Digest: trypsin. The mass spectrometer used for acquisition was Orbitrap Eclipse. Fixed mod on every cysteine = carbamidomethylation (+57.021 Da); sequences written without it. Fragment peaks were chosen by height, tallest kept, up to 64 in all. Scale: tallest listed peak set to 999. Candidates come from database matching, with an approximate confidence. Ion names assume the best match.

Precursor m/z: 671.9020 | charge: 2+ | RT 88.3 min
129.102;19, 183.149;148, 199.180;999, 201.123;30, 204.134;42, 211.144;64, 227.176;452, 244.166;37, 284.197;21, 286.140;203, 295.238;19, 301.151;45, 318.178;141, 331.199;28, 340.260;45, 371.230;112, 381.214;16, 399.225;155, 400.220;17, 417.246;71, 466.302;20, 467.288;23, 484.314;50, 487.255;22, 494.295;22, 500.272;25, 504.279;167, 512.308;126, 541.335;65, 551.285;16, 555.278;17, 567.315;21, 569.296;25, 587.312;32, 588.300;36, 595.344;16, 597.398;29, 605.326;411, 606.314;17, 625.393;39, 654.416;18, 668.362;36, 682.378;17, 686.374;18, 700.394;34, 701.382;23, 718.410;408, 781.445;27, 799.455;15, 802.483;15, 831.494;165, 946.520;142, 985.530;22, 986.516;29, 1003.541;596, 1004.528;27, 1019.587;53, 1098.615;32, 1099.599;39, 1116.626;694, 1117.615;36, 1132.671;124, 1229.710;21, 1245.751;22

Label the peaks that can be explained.
204.134 y2, 318.178 y3, 417.246 y4, 504.279 y5, 605.326 y6, 718.410 y7, 831.494 y8, 946.520 y9, 1003.541 y10, 1116.626 y11, 1229.710 y12, 227.176 b2, 340.260 b3, 512.308 b5, 625.393 b6, 129.102 y1-18, 301.151 y3-17, 400.220 y4-17, 487.255 y5-17, 587.312 y6-18, 588.300 y6-17, 700.394 y7-18, 701.382 y7-17, 985.530 y10-18, 986.516 y10-17, 1098.615 y11-18, 1099.599 y11-17, 494.295 b5-18, 199.180 a2, 484.314 a5, 597.398 a6, 284.197 int. ILG, 286.140 int. LGD, 399.225 int. ILGD

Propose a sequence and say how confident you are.
LILGDIITSVNGK
Chance of being right: 0.99

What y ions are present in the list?
y2, y3, y4, y5, y6, y7, y8, y9, y10, y11 and y12.

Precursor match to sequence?
Calculated m/z: 671.9007; error: +2.0 ppm.

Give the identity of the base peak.
m/z 199.180 is labelled a2, which refers to the first 2 residues (LI), charge 1+, minus CO.